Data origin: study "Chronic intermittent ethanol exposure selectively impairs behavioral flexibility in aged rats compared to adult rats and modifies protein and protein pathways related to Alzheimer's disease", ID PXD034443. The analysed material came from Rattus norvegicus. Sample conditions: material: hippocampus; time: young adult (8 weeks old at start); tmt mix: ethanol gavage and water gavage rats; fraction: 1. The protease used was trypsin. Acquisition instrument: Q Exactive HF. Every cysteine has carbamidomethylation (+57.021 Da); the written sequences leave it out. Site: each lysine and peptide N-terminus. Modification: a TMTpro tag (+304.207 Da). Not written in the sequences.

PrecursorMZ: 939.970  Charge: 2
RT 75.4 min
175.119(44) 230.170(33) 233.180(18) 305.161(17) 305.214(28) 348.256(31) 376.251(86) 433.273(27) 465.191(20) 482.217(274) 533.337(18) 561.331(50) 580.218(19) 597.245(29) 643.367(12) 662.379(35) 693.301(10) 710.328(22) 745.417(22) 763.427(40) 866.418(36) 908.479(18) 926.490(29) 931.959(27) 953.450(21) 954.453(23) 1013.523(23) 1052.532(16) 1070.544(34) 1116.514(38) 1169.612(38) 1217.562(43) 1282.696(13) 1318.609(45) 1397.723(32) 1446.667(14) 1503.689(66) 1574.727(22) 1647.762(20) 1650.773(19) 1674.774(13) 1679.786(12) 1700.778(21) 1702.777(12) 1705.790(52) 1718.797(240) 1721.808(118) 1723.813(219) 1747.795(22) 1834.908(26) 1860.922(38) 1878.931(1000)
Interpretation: AGQTTYSGVIDCFR - 99%
PTMs: only the fixed ones; Chemical formula: C75[13C]7H128N20[15N]2O26S; Source protein: Electrogenic aspartate/glutamate antiporter SLC25A12, mitochondrial (Slc25a12, F1LX07); Observed mass: 1877.925 Da; Order not shown by the fragments: C12-F13
Annotation: prec at 1878.931; y3 at 482.217; b1 at 376.251; y13 at 1503.689; b3 at 561.331; y11 at 1318.609; y1 at 175.119; y10 at 1217.562; b5 at 763.427; b9 at 1169.612; y9 at 1116.514; y7 at 866.418; b4 at 662.379; b8 at 1070.544; b11 at 1397.723; a1 at 348.256; y4 at 597.245; b6 at 926.490; intact tag at 305.214; b2 at 433.273; y8 M+1 at 954.453; b7 at 1013.523; b5-H2O at 745.417; y5 at 710.328; y8 at 953.450; y3-NH3 at 465.191; y4-NH3 at 580.218; b6-H2O at 908.479; a3 at 533.337; y2-NH3 at 305.161; b8-H2O at 1052.532; y12 at 1446.667; b10 at 1282.696; y5-NH3 at 693.301